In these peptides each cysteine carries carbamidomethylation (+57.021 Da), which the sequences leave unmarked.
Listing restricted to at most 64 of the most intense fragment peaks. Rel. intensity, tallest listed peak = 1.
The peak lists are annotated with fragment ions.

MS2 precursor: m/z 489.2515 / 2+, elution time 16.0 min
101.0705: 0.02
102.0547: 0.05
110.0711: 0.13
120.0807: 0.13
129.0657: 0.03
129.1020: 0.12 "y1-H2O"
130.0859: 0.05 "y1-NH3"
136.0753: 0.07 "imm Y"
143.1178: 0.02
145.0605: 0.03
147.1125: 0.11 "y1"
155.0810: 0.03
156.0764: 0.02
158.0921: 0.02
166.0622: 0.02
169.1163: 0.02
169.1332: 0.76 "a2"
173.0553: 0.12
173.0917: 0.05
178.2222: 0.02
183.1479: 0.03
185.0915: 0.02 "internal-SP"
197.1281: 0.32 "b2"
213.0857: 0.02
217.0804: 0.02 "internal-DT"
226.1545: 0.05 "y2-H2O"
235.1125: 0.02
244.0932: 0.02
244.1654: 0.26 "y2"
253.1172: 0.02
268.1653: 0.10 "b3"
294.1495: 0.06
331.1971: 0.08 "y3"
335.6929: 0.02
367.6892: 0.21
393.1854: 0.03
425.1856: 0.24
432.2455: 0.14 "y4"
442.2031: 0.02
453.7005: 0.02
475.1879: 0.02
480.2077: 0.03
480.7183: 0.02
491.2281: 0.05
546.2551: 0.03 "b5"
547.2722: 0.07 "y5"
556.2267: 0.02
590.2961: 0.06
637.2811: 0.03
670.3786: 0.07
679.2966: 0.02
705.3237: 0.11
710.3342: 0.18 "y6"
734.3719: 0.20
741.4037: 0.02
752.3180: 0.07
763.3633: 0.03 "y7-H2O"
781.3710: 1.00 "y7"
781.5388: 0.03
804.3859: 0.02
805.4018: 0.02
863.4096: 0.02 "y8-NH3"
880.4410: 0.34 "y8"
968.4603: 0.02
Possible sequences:
* PVAYDTSPK, probability 99%
Mods: none
Calculated monoisotopic mass: 976.4866 Da
Error: +1.9 ppm
Explained intensity: 63%
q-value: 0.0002

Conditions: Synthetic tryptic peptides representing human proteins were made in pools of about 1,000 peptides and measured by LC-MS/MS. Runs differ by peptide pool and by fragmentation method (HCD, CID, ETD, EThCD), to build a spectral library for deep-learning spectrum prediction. Experimental condition: run type: standard; material: synthetic tryptic peptide pool. Instrument and fragmentation method: Orbitrap Fusion ETD, HCD. Source: synthetic peptides.